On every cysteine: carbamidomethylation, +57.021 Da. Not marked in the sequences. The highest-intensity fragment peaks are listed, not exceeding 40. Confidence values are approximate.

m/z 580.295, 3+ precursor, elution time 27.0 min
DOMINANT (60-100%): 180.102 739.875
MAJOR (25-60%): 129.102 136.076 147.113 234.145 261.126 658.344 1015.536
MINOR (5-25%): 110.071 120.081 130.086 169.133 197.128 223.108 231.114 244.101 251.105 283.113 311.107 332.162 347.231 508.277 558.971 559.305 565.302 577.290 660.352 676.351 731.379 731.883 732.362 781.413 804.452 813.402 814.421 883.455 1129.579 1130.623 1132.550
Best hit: LM(+15.99)YSVNPNKVDDLSK (prob. 0.99)
Formula: C75H123N19O26S
Matched intensity: 65%
Protein match: Gastrokine-1 (GKN1, Q9NS71)
Observed mass: 1737.863 Da
Residues the ladder does not order: S4-V5, P7-N8
Interpreted peaks:
129.102 y1-H2O
130.086 y1-NH3
136.076 immonium Y
147.113 y1
197.128 b2-CH4SO
223.108 int YS-CO
234.145 y2
251.105 int YS
261.126 b2
283.113 int M(+15.99)Y-CO
311.107 int M(+15.99)Y
347.231 y3
508.277 y9++
565.302 y10++
577.290 y5
658.344 y12++
676.351 y6
731.379 y13-NH3++
731.883 y13-NH3++ 13C
739.875 y13++
804.452 y7
813.402 y14++
1015.536 y9
1129.579 y10

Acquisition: Taxon: Homo sapiens. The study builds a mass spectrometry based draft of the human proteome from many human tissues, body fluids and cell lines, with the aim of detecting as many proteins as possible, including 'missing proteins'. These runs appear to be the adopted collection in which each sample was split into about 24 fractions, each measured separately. The method of fragmentation was HCD.